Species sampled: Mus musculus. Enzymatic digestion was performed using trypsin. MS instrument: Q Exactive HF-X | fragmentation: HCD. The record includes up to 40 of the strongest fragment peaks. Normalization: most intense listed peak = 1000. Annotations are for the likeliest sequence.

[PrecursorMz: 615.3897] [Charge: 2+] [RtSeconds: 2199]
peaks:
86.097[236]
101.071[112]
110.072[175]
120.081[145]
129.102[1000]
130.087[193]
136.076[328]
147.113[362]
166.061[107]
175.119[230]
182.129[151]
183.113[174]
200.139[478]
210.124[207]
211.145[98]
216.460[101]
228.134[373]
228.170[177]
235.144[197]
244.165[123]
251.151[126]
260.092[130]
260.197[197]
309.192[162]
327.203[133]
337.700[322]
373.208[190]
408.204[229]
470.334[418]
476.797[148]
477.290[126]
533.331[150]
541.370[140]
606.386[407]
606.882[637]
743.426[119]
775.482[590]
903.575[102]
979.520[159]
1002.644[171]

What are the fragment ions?
147.113 is y1+ +K; 260.197 is y2+ +I; 470.334 is y4+ +PL; 541.370 is y5+ +A; 775.482 is y7+ +PH; 903.575 is y8+ +K; 1002.644 is y9+ +V; 228.134 is b2+ +QV; 327.203 is b3+ +V; 129.102 is y1-H2O+; 130.087 is y1-NH3+; 210.124 is b2-H2O+; 309.192 is b3-H2O+; 743.426 is b7-NH3+; 533.331 is b10-H2O++; 101.071 is a1+; 200.139 is a2+; 606.386 is p-H2O++; 606.882 is p-NH3++; 211.145 is internal PL; 228.170 is internal VK; 86.097 is imm L/I; 110.072 is imm H

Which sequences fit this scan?
1. QVVKPHAPLIK (0.99)

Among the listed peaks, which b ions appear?
b2 and b3.

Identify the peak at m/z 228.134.
The ion observed at m/z 228.134 is b2+. It represents the first 2 residues (QV), charge 1+.

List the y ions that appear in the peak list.
y1, y2, y4, y5, y7, y8 and y9.